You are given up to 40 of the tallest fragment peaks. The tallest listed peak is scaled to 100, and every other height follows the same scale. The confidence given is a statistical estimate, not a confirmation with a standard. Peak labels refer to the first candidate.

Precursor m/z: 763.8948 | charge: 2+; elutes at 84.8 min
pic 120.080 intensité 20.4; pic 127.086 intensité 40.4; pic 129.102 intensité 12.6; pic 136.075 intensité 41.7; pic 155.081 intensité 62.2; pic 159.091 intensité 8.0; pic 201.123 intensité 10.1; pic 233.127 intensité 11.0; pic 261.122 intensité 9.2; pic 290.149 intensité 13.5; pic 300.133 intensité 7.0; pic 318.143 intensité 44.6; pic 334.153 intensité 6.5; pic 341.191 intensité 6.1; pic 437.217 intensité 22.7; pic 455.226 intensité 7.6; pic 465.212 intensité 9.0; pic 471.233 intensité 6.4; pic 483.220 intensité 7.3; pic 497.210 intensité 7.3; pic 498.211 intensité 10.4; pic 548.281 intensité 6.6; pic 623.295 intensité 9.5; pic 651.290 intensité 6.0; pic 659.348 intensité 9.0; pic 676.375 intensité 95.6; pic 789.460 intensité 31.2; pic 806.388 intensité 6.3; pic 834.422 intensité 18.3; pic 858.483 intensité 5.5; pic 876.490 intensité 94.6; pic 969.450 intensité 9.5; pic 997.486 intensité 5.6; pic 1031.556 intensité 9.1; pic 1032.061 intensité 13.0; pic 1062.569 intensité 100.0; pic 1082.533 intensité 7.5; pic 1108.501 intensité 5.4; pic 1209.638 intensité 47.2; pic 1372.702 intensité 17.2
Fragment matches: y6 = 676.375, y7 +L = 789.460, y8 +S = 876.490, y9 +W = 1062.569, y10 +F = 1209.638, y11 +Y = 1372.702, b2 +GP = 155.081, b3 +Y = 318.143, b4 +F = 465.212, b5 +W = 651.290, y6-NH3 = 659.348, y8-H2O = 858.483, b3-H2O = 300.133, a2 = 127.086, a3 = 290.149, a4 = 437.217, a5 = 623.295, int. SL = 201.123, int. PY-CO = 233.127, int. PY = 261.122, int. FW = 334.153, int. PSR = 341.191, imm(F) = 120.080, imm(Y) = 136.075, imm(W) = 159.091
Best candidate: GPYFWSLPSRFLG (confidence 99%)
PTMs: none
Molecular formula: C76H103N17O17
Precursor mass error: +2.1 ppm
Bonds covered: 6 of 12
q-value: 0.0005
Protein: Basement membrane-specific heparan sulfate proteoglycan core protein (HSPG2, P98160)
Location: 987-999
Order not shown by the fragments: G1-P2, P8-G13

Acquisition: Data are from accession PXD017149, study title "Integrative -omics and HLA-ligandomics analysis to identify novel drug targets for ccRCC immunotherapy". The sample comes from Homo sapiens. The sample: material: tumor tissue; clinical group: clear cell renal cell carcinoma; extract: HLA class II peptides (Tü39 and L243 immunoprecipitation). These are peptides measured without any protease digest. Instrument: LTQ Orbitrap, HCD.